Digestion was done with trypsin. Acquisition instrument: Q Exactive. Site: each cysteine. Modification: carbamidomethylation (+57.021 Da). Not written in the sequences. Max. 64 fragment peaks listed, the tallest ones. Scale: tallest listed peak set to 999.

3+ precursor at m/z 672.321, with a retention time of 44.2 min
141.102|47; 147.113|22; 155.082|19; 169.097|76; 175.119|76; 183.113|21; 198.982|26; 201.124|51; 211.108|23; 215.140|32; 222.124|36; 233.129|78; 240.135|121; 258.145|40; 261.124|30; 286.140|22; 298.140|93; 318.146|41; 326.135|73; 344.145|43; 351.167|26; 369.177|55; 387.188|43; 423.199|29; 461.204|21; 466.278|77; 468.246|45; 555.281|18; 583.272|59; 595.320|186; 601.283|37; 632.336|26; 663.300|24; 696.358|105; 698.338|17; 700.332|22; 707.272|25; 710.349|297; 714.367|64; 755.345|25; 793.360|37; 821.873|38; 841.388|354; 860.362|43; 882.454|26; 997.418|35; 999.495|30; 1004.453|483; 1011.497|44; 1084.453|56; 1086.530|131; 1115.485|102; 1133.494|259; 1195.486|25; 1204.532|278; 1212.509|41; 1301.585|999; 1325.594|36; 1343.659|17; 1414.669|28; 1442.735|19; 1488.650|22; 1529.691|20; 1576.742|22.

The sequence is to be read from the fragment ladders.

For precursor m/z 672.321 and charge 3+: neutral mass 2013.941 Da.

The y ions, taken from the C-terminus, build up from water plus a proton (19.018):
y1 175.119: +156.101 = R
y3 466.278: +291.159 = a gap that could be K + Y
y4 595.320: +129.042 = E
y5 710.349: +115.029 = D
y6 841.388: +131.039 = M
y7 1004.453: +163.065 = Y
y8 1133.494: +129.041 = E
y9 1204.532: +71.038 = A
y10 1301.585: +97.053 = P
y11 1414.669: +113.084 = L/I
y12 1529.691: +115.022 = D
Mass difference, last y ion to MH+: 485.26 = an open gap

Take a proton (1.007) as the start and read the b series from the N-terminus:
b2 258.145: +257.138 = a gap that could be E + K, or R + T
b3 387.188: +129.043 = E
b5 601.283: +214.095 = a gap that could be D + V
b6 714.367: +113.084 = L/I
b8 882.454: +168.087 = a gap that could be A + P
b9 1011.497: +129.043 = E

Given the precursor mass, the b ion at 387.188 and the y ion at 1529.691 break bonds that are 99.08 apart: V

Reading, N- to C-terminus: (257.138 Da)EVDLPAEYMDE(291.159 Da)R (unresolved stretches are given as masses). L = Leu or Ile.

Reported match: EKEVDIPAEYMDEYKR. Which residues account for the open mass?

Gap 257.138 -> EK (257.138)
Gap 291.159 -> YK (291.158)
Whole peptide: calculated 2013.935 Da, measured 2013.941.

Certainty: very high, 99%
Peak identities: y1 = 175.119, y3 = 466.278, y4 = 595.320, y5 = 710.349, y6 = 841.388, y7 = 1004.453, y8 = 1133.494, y9 = 1204.532, y10 = 1301.585, y11 = 1414.669, y12 = 1529.691, b2 = 258.145, b3 = 387.188, b5 = 601.283, b6 = 714.367, b8 = 882.454, b9 = 1011.497, y8-H2O = 1115.485, b2-H2O = 240.135, b3-H2O = 369.177, b4-H2O = 468.246, b5-H2O = 583.272, b6-H2O = 696.358, int(PA-CO) = 141.102, int(PA) = 169.097, int(PAE) = 298.140, int(EVD-H2O) = 326.135, int(EVD) = 344.145, int(PAEY) = 461.204, int(PAEYMD) = 707.272
Apparently also in the isolation window: GGPYGPYIQSHCFENYK (3+, m/z 672.97): y1 = 147.113, y5 = 700.332, y6 = 860.362, y7 = 997.418, y8 = 1084.453, y9 = 1212.509, y10 = 1325.594, y11 = 1488.650